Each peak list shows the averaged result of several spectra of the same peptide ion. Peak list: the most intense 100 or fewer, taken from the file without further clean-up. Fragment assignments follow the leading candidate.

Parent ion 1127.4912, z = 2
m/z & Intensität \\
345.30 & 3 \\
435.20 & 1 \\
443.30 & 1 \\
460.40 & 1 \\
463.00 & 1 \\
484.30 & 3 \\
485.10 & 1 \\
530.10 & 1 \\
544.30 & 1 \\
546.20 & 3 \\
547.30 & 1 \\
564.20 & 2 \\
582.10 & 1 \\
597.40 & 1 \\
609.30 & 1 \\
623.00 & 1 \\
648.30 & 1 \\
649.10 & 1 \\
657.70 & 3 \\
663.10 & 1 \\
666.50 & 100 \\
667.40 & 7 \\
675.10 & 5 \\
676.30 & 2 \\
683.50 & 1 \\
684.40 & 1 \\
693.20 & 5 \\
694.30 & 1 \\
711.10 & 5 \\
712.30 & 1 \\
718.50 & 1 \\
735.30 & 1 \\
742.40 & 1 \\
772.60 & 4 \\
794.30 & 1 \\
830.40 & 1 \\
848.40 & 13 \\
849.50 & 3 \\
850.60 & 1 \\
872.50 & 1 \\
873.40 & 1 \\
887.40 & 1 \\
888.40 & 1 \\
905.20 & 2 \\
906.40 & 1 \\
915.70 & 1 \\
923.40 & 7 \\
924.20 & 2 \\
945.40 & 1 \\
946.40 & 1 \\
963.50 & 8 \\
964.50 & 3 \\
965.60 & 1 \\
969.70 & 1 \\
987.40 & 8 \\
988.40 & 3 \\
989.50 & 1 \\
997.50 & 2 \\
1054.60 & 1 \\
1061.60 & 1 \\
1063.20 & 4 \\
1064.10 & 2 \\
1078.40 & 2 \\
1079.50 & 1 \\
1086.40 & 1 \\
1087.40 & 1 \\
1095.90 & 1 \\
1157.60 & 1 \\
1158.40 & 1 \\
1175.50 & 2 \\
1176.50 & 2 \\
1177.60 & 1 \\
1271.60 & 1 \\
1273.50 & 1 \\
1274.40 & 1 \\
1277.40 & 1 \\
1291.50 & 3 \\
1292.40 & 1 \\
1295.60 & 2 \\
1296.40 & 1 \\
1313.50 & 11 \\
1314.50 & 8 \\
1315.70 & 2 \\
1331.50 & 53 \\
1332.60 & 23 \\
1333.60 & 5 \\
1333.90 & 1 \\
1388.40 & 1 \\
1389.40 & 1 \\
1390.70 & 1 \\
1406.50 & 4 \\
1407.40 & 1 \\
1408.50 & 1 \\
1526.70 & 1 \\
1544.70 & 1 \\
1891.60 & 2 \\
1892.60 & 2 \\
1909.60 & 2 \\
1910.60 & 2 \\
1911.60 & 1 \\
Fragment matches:
- y3 +VAR, 345.30
- y8, 848.40
- y9 +D, 963.50
- y10 +D, 1078.40
- y12 +PR, 1331.50
- y12++, 666.50
- y14++ +PD, 772.60
- y19++, 1063.20
- b6, 711.10
- b8 +PD, 923.40
- b11 +PRD, 1291.50
- b12 +D, 1406.50
- b17, 1909.60
- y12-H2O, 1313.50
- b6-H2O, 693.20
- b6-H2O isotope, 694.30
- y8 isotope, 849.50
- y9 isotope, 964.50
- y10 isotope, 1079.50
- b11 isotope, 1292.40
- y12-H2O isotope, 1314.50
- y12 isotope, 1332.60
- b12 isotope, 1407.40
- b17 isotope, 1910.60
Candidate: EMGYTEPDPRDDLSGMDVAR 0.99
Mods: none | Protein's organism: Escherichia coli | Residues whose order the peaks leave open: M2-E6, P7-D8, P9-R10, L13-D17, V18-R20

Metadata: The sample analysed here came from Escherichia coli. Fragmented using CID. Expect fragment mass errors of up to 0.5 m/z.